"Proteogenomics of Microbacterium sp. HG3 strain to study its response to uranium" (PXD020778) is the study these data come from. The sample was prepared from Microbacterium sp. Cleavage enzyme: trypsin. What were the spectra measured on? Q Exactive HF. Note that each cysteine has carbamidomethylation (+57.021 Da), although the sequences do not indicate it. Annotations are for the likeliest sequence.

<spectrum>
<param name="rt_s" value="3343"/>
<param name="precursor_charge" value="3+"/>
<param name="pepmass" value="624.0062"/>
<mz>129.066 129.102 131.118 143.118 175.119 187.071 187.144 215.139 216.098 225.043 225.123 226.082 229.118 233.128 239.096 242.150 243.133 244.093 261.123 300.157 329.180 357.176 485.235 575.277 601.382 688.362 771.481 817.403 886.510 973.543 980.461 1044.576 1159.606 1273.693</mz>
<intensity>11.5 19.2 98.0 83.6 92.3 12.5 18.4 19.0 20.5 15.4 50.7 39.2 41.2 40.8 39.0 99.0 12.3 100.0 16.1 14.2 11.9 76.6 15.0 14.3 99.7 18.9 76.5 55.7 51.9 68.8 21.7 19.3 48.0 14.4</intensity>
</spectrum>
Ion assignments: 175.119 (y(1)), 601.382 (y(6)), 771.481 (y(8)), 886.510 (y(9)), 973.543 (y(10)), 1044.576 (y(11)), 1159.606 (y(12)), 242.150 (b(2)), 485.235 (b(4)), 225.123 (b(2)-NH3), 129.066 (internal GA), 187.071 (internal DA), 215.139 (internal EI-CO), 216.098 (internal NE-CO), 226.082 (internal NE-H2O), 229.118 (internal LD), 243.133 (internal EI), 244.093 (internal NE), 300.157 (internal LDA), 357.176 (internal NEI)
Assignment: LQNEILDASN[Deamidated]GLGAAVKR
Probability: 99%
Formula: C79H136N24O28
Precursor error: +0.6 ppm
Matched intensity: 67%
Backbone bonds with an ion: 9 of 17
Observed mass: 1868.997 Da